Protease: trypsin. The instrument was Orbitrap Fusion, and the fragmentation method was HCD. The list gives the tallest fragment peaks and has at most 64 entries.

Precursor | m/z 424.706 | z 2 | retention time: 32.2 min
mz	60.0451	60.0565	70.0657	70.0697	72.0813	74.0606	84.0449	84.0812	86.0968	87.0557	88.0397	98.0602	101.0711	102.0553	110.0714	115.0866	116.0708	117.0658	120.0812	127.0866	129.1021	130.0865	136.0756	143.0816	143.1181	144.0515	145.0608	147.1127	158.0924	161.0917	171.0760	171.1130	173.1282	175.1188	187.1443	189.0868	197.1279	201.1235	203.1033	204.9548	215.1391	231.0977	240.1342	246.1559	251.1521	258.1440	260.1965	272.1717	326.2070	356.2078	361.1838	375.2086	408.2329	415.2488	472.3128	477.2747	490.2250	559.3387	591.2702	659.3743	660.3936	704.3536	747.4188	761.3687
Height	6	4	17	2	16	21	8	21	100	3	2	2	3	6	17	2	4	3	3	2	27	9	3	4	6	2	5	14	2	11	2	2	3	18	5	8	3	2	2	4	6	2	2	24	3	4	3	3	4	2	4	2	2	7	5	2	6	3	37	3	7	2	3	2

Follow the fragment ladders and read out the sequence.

The 2+ precursor ion, m/z 424.706, has neutral mass 847.397 Da.

From the C-terminus, the y series, with water plus one proton (19.018) as its origin:
y1 175.1188: +156.1010 = R
y2 246.1559: +71.0371 = A
y3 361.1838: +115.0279 = D
y4 490.2250: +129.0412 = E
y5 591.2702: +101.0452 = T
y6 704.3536: +113.0834 = L/I
y7 761.3687: +57.0151 = G
Gap from the last y ion to MH+: 87.04 = S

b-ion series, N-terminus onward, starting at 1.007 (a proton):
b2 145.0608: +144.0535 = a gap that could be G + S
b3 258.1440: +113.0832 = L/I

Peptide matched to the spectrum: SGITEDAR, computed mass 847.404 Da. The ladders do not distinguish L from I.

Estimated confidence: fairly high, 90%
Annotation: a1 60.05, imm(T) 74.06, imm(E-H2O) 84.04, imm(L/I) 86.10, imm(D) 88.04, imm(E) 102.06, a2 117.07, int GI-CO 143.12, b2 145.06, y1-NH3 158.09, int GI 171.11, y1 175.12, int IT-CO 187.14, int IT-H2O 197.13, int TE-CO 203.10, int IT 215.14, int TE 231.10, b3-H2O 240.13, y2 246.16, b3 258.14, y3 361.18, y4 490.23, y5 591.27, y6 704.35, y7 761.37